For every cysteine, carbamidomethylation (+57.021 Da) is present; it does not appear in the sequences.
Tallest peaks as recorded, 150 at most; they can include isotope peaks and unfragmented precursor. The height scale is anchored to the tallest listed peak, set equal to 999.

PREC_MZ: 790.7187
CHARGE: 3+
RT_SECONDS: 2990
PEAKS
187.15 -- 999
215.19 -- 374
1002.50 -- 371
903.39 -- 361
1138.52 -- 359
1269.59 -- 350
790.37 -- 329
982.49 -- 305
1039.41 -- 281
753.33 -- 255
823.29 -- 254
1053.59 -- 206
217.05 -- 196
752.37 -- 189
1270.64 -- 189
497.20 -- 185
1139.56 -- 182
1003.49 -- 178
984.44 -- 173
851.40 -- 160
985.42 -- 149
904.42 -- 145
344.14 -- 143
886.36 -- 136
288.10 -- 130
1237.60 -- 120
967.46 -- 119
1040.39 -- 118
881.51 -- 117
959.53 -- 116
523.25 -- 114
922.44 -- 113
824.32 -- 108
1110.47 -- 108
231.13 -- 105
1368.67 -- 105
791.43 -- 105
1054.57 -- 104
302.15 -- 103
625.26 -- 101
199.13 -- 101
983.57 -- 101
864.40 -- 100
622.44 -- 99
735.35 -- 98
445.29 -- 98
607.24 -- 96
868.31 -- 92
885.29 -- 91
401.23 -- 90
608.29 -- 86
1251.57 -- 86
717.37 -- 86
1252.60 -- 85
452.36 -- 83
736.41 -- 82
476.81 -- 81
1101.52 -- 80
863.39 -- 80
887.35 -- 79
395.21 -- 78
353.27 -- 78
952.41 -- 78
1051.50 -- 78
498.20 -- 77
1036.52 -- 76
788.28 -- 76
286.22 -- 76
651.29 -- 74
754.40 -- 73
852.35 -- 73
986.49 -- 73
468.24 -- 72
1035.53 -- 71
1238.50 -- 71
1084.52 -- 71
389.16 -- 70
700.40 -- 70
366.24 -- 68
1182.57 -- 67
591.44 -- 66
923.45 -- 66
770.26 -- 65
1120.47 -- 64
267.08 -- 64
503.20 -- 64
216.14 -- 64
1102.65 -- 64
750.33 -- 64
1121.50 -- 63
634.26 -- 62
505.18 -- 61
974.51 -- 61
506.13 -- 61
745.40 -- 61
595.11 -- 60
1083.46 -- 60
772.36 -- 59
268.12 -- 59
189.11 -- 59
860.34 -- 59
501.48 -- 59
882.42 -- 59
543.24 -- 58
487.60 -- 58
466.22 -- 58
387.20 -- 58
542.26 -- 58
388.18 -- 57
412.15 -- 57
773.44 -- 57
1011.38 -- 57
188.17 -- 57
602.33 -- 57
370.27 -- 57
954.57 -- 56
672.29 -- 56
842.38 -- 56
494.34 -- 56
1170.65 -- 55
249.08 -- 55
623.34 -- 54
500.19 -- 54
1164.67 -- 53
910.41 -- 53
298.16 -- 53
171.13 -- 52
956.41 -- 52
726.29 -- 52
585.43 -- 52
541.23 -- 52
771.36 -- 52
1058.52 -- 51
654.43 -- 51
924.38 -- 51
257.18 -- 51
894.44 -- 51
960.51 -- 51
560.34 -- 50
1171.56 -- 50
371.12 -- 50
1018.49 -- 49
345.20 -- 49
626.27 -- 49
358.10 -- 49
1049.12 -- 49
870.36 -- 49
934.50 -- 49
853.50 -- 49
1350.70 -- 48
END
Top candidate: TIETR(cit)DGEVVSEATQQQHEVL
Chance of being right: 0.90
Mods: citrullination on R5
Calculated mass: 2369.1347 Da
Mass error: -0.2 ppm
Intensity explained: 42%
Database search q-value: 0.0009
From protein: Desmin (DES, P17661)
Residues: 450-470
Organism: Homo sapiens
Measured neutral mass: 2369.134 Da
Order not shown by the fragments: T1-I2, G7-E8, H18-E19, V20-L21
Fragment matches: 187.15 a2 | 215.19 b2 | 231.13 y2 | 344.14 b3 | 445.29 b4 | 452.36 b8(2+) | 497.20 y4 | 498.20 y4 isotope | 602.33 b5 | 625.26 y5 | 717.37 b6 | 735.35 y6-H2O | 753.33 y6 | 754.40 y6 isotope | 863.39 y7-H2O | 864.40 y7-NH3 or b16-H2O(2+) | 881.51 y7 | 882.42 y7 isotope | 885.29 b8-H2O or y16(2+) | 886.36 b8-NH3 | 887.35 b8-NH3 isotope | 903.39 b8 | 904.42 b8 isotope | 982.49 y8 | 983.57 y8 isotope | 984.44 b9-H2O | 1002.50 b9 | 1003.49 b9 isotope | 1035.53 y9-H2O | 1036.52 y9-NH3 | 1053.59 y9 | 1054.57 y9 isotope | 1101.52 b10 | 1102.65 b10 isotope | 1182.57 y10 | 1251.57 y11-H2O | 1252.60 y11-H2O isotope | 1269.59 y11 | 1270.64 y11 isotope | 1368.67 y12

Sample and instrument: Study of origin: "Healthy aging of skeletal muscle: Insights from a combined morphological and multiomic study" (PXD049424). In terms of species, the sample is from Homo sapiens. Label-free proteomic profiling of healthy human skeletal muscle biopsies from two groups, to describe molecular differences in muscle under physiological conditions. The proteomes of the two groups were compared as part of a combined morphological, transcriptomic and proteomic study. Sample conditions: material: skeletal muscle biopsy; clinical group: healthy (no neuromuscular disorder); extract: whole tissue protein lysate, tryptic digest. Digestion of the proteins employed trypsin. Instrument: Orbitrap Fusion Lumos; fragmentation: HCD. Fragment m/z values are accurate only to about 0.5.